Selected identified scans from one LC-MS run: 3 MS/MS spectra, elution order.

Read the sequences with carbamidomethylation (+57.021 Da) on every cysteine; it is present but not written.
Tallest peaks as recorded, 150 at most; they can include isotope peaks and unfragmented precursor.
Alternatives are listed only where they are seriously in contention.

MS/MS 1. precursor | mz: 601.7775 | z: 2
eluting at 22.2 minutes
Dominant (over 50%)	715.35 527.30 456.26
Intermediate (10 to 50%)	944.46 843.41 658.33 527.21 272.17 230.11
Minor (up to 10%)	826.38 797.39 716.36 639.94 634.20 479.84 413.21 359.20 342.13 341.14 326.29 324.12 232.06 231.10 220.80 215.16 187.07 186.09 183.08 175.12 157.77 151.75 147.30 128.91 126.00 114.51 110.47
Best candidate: EETQGMAPPSR
ID confidence: high
Interpreted peaks: 175.12 (y_1+); 186.09 (internal QG); 230.11 (internal TQ); 231.10 (a_2+); 342.13 (b_3-H2O+); 359.20 (y_3+); 413.21 (y_8-H2O++); 456.26 (y_4+); 527.21 (b_5-H2O+); 527.30 (y_5+); 658.33 (y_6+); 715.35 (y_7+); 716.36 (y_7+ isotope); 826.38 (y_8-NH3+); 843.41 (y_8+); 944.46 (y_9+)

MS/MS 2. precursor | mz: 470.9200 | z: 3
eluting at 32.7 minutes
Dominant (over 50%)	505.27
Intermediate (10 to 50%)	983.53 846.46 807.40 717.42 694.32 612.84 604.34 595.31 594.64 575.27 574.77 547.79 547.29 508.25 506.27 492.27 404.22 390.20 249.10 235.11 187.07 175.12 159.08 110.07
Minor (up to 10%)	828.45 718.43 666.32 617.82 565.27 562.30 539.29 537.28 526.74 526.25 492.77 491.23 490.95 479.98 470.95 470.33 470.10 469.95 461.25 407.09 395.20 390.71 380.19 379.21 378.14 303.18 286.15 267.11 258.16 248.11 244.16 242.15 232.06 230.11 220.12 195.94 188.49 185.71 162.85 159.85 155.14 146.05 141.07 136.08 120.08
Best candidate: DALQHELVTTQR
ID confidence: fairly high
Interpreted peaks: 110.07 (immonium H); 159.08 (a_2+); 175.12 (y_1+); 187.07 (b_2+); 230.11 (internal TQ); 242.15 (internal LQ); 249.10 (internal HE-H2O); 267.11 (internal HE); 286.15 (y_2-NH3+); 303.18 (y_2+); 379.21 (internal LQH); 380.19 (internal HEL); 404.22 (y_3+); 492.27 (y_8++); 492.77 (y_8++ isotope); 505.27 (y_4+); 506.27 (y_4+ isotope); 508.25 (internal LQHE); 537.28 (a_5+); 547.29 (y_9-H2O++); 547.79 (y_9-NH3++); 565.27 (b_5+); 604.34 (y_5+); 612.84 (y_10++); 666.32 (a_6+); 694.32 (b_6+); 717.42 (y_6+); 718.43 (y_6+ isotope); 807.40 (b_7+); 828.45 (y_7-H2O+); 846.46 (y_7+); 983.53 (y_8+)

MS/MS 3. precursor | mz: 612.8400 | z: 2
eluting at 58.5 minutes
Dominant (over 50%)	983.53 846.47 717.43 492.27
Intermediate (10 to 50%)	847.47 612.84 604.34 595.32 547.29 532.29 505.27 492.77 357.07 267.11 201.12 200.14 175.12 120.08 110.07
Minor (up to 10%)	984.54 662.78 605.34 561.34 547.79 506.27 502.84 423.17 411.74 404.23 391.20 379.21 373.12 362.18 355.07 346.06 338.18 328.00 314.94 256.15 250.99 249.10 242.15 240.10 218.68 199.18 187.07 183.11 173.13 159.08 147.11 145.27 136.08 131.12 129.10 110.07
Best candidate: LQHELVTTQR
ID confidence: high
Interpreted peaks: 110.07 (immonium H); 173.13 (internal VT-CO); 175.12 (y_1+); 183.11 (internal VT-H2O); 201.12 (internal VT); 242.15 (b_2+); 249.10 (internal HE-H2O); 267.11 (internal HE); 362.18 (b_3-NH3+); 379.21 (b_3+); 404.23 (y_3+); 492.27 (y_8++); 492.77 (y_8++ isotope); 505.27 (y_4+); 506.27 (y_4+ isotope); 547.29 (y_9-H2O++); 547.79 (y_9-NH3++); 604.34 (y_5+); 605.34 (y_5+ isotope); 717.43 (y_6+); 846.47 (y_7+); 847.47 (y_7+ isotope); 983.53 (y_8+); 984.54 (y_8+ isotope)

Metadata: organism=Homo sapiens. Tandem mass spectra were obtained by HCD.